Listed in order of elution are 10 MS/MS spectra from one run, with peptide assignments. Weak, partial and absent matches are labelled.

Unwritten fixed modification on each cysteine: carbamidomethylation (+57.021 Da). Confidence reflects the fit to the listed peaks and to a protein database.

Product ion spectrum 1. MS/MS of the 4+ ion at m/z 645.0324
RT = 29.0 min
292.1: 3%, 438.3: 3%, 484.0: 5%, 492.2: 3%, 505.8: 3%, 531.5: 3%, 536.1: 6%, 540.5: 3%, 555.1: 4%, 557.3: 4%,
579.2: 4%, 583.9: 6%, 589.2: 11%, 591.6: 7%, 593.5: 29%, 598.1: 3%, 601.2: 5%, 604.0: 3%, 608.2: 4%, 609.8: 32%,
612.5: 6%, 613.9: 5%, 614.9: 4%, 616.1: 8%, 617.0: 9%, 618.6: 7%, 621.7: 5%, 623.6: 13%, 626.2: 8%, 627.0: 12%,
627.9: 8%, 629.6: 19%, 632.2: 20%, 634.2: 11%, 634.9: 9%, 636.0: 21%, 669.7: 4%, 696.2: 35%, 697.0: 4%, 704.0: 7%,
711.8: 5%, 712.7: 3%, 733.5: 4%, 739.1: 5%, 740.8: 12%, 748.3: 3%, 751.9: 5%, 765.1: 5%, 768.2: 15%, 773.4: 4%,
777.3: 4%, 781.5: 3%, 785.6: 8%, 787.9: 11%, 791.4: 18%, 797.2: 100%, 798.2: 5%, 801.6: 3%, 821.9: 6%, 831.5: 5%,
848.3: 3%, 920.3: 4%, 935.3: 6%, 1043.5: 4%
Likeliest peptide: STSSETDCNDNVPSHKNPASSQSK, high, 90%
Theoretical neutral mass: 2576.1045 Da | Precursor error: -1.6 ppm
Peak assignments: y12(2+) at 634.2, y14(2+) at 740.8, y19(2+) at 1043.5, y19(3+) at 696.2, y21(3+) at 768.2, y22(3+) at 797.2, b5 at 492.2, b6 at 593.5, y6-H2O at 589.2

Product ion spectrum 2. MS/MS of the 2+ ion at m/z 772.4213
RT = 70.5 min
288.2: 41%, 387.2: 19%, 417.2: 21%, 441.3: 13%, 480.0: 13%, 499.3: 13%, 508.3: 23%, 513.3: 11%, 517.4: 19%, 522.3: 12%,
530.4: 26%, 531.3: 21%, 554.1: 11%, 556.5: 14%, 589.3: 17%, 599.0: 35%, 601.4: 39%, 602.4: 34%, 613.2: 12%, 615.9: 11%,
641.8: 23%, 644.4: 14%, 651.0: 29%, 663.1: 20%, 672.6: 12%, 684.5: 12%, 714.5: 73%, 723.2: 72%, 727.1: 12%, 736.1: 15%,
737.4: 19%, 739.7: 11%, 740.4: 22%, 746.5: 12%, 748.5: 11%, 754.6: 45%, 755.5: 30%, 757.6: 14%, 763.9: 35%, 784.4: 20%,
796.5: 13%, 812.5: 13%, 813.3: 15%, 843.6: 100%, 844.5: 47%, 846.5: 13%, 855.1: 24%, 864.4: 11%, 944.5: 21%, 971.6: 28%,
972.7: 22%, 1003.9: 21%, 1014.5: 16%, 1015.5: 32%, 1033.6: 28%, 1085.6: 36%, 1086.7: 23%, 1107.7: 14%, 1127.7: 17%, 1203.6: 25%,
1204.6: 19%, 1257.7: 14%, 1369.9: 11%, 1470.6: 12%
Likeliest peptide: VTEENKELAIELR, very high, 99%
Theoretical neutral mass: 1542.8253 Da | Precursor error: +1.8 ppm
Peak assignments: y2 at 288.2, y3 at 417.2, y4 at 530.4, y5 at 601.4, y6 at 714.5, y7 at 843.6, y8 at 971.6, y9 at 1085.6, y11(2+) at 672.6, y12(2+) at 723.2, b9 at 1014.5, b10 at 1127.7, b12 at 1369.9, y10-H2O(2+) at 599.0, b4-H2O at 441.3, b7-H2O at 812.5, precursor-H2O(2+) at 763.9, y7+i at 844.5, y8+i at 972.7, y9+i at 1086.7

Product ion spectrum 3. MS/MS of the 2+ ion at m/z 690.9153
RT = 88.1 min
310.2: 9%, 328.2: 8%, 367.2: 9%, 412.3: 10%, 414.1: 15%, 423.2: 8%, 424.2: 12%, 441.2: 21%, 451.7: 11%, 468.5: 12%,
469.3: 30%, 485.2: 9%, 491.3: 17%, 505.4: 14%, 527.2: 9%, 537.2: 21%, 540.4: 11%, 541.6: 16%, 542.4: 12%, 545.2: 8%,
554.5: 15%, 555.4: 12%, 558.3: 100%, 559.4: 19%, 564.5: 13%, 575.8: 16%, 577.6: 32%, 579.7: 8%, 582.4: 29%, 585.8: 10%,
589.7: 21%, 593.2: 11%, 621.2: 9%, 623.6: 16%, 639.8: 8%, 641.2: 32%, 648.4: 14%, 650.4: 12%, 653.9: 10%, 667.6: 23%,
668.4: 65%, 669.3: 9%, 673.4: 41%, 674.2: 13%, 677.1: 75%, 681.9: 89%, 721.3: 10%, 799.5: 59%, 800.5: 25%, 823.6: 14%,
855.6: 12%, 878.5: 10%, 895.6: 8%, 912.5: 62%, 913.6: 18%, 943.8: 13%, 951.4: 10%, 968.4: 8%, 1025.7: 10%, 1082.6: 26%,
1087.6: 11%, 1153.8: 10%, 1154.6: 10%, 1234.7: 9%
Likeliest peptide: GGIAGLLLKPANEK, very high, 99%
Theoretical neutral mass: 1379.8136 Da | Precursor error: +1.7 ppm | Source protein: Plectin (PLEC, A0A8I3N0L9) | Organism: Canis lupus
Peak assignments: y5 at 558.3, y7 at 799.5, y8 at 912.5, y9 at 1025.7, y10 at 1082.6, y11 at 1153.8, y11(2+) at 577.6, b6 at 469.3, b7 at 582.4, b9 at 823.6, b13 at 1234.7, b12-H2O at 1087.6, a5 at 328.2, a6 at 441.2, precursor-H2O(2+) at 681.9, y5+i at 559.4, y7+i at 800.5, y8+i at 913.6

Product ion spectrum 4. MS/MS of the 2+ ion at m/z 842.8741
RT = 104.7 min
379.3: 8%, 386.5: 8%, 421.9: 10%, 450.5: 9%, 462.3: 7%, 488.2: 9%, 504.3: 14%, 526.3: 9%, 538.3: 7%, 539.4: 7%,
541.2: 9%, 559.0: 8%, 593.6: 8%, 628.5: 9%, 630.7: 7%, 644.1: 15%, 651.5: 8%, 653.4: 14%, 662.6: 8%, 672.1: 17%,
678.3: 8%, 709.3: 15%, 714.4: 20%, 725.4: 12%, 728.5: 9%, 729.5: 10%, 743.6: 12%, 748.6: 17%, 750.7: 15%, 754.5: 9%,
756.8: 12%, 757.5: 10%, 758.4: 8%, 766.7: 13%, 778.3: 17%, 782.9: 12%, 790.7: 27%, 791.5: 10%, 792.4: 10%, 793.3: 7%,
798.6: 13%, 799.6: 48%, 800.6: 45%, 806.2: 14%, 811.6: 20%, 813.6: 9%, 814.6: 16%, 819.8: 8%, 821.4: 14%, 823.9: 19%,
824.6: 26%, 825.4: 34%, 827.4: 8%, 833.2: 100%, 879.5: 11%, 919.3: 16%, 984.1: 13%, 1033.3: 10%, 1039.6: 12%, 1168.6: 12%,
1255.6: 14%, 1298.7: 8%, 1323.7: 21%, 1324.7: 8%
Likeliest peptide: GGDEASECIIDYVEK, high, 90%
Theoretical neutral mass: 1683.7298 Da | Precursor error: +2.3 ppm
Peak assignments: y4 at 538.3, y5 at 653.4, y7 at 879.5, y8 at 1039.6, y9 at 1168.6, y10 at 1255.6, y10(2+) at 628.5, y12(2+) at 728.5, y14(2+) at 814.6, b8 at 806.2, b9 at 919.3, a8 at 778.3

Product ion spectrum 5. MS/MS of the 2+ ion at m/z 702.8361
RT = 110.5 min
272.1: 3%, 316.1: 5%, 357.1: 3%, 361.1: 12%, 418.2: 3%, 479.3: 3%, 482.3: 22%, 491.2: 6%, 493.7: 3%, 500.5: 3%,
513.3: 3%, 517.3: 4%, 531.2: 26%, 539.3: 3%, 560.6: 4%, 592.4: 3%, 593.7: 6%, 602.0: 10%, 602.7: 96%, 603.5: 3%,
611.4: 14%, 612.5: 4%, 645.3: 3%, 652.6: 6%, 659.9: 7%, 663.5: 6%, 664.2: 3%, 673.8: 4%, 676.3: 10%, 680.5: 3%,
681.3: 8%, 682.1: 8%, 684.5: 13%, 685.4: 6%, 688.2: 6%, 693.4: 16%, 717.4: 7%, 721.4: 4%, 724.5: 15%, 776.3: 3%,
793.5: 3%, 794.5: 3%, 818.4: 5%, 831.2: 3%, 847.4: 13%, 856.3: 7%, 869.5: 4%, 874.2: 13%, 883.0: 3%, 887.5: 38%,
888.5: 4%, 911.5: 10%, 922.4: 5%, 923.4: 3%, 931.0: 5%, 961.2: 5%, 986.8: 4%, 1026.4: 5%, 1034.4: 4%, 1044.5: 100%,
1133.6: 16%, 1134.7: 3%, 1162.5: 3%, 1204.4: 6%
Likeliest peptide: SLCPETWPTWK, high, 85%
Theoretical neutral mass: 1403.6544 Da | Precursor error: +2.3 ppm
Peak assignments: y4 at 531.2, y5 at 717.4, y6 at 818.4, y8 at 1044.5, y9 at 1204.4, y9(2+) at 602.7, b3 at 361.1, b6 at 688.2, b7 at 874.2, y2-NH3 at 316.1, y4-H2O at 513.3, y8-H2O at 1026.4, b7-H2O at 856.3

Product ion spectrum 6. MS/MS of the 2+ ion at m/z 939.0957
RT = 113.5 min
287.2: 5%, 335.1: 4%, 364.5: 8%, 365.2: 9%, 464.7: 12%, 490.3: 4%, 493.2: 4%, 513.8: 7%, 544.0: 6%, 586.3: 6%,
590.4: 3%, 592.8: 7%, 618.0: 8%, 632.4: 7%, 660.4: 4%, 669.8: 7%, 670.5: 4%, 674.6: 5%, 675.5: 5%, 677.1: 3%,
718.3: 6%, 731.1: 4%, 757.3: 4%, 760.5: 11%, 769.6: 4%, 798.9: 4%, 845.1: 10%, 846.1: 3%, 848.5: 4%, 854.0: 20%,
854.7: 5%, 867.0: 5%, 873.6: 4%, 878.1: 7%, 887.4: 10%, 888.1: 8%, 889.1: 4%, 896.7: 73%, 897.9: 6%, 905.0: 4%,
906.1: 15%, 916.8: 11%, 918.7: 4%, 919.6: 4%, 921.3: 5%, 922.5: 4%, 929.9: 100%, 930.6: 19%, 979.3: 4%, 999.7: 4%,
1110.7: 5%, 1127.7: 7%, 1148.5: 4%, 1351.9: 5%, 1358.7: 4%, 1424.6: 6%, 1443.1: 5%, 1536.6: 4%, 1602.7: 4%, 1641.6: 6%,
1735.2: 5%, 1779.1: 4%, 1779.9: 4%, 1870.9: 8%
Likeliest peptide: unidentified

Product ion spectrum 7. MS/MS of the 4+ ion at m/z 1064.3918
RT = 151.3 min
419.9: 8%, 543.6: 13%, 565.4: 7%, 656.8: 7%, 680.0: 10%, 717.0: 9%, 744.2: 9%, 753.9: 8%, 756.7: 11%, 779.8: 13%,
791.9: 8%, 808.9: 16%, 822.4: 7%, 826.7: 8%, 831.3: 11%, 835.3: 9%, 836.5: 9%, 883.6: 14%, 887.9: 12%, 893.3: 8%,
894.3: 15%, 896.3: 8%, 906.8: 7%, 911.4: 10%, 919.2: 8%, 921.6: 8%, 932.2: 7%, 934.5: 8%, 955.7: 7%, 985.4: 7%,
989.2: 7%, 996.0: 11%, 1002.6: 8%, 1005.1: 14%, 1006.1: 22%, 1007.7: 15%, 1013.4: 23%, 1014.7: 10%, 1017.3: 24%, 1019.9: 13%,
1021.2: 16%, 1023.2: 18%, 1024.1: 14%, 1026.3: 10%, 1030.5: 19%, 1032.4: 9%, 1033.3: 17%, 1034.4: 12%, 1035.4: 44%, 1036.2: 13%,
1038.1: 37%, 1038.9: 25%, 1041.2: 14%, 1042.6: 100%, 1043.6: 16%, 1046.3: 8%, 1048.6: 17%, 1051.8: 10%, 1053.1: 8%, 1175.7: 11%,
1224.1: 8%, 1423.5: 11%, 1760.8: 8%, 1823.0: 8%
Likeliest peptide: no reliable match

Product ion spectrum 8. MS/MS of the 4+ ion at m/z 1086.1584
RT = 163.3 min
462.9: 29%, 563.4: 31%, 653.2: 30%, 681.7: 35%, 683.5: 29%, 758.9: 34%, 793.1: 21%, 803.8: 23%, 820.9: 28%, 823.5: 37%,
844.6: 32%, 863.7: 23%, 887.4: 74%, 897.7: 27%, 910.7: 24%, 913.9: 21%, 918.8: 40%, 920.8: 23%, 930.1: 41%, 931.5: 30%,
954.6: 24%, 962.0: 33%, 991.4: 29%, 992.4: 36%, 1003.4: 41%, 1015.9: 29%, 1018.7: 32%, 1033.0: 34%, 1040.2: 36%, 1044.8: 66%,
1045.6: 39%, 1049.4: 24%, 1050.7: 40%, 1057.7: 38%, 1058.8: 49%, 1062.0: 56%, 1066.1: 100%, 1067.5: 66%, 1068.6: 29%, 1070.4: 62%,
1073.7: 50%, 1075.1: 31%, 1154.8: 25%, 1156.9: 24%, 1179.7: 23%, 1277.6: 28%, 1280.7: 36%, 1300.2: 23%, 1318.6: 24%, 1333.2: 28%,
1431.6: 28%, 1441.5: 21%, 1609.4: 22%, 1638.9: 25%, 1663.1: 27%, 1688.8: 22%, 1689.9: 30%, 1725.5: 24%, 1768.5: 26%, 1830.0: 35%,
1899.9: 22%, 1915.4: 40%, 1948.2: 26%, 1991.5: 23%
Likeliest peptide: unknown

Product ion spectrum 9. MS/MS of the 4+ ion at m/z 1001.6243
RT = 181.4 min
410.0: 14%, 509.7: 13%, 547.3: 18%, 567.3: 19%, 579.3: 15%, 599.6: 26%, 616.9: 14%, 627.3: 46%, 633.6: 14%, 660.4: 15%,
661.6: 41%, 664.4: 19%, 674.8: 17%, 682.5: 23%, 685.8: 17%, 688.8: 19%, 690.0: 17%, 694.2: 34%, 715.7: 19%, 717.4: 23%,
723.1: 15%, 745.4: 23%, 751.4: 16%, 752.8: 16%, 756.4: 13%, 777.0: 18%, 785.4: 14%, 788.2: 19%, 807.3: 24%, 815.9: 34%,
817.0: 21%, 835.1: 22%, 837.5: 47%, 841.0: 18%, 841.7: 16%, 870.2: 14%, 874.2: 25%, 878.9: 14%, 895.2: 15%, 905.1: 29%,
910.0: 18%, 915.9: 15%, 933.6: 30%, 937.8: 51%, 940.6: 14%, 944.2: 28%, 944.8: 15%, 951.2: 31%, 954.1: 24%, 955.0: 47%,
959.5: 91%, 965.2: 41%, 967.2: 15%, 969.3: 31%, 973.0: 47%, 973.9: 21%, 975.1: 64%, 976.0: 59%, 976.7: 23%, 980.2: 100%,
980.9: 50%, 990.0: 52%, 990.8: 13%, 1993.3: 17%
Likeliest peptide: no reliable match

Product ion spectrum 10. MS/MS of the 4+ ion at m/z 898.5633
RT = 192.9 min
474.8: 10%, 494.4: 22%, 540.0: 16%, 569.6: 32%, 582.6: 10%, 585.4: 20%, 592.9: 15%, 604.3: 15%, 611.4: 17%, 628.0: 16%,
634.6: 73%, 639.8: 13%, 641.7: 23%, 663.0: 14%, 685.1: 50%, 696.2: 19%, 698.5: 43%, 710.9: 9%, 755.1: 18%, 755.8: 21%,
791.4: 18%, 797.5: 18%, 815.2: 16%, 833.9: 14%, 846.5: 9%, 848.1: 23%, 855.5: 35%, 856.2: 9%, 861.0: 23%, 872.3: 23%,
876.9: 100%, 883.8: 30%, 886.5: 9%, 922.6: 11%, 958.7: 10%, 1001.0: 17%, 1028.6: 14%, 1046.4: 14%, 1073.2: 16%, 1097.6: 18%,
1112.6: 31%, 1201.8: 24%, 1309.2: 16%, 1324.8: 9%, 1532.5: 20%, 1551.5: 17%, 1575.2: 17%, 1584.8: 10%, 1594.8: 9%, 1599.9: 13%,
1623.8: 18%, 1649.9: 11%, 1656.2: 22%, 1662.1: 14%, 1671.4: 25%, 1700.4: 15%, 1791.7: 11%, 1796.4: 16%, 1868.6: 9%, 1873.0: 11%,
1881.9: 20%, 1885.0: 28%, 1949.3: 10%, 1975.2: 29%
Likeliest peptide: unknown

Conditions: Source species: Canis lupus familiaris. Sample conditions: strain: MDCK; material: extracellular vesicles from conditioned medium; medium: MEM with 5% exosome-depleted FBS; extract: ultracentrifugation pellet, tryptic digest. enzyme=trypsin. Acquisition instrument: LTQ Orbitrap Elite. Fragment tolerance: 0.5 m/z.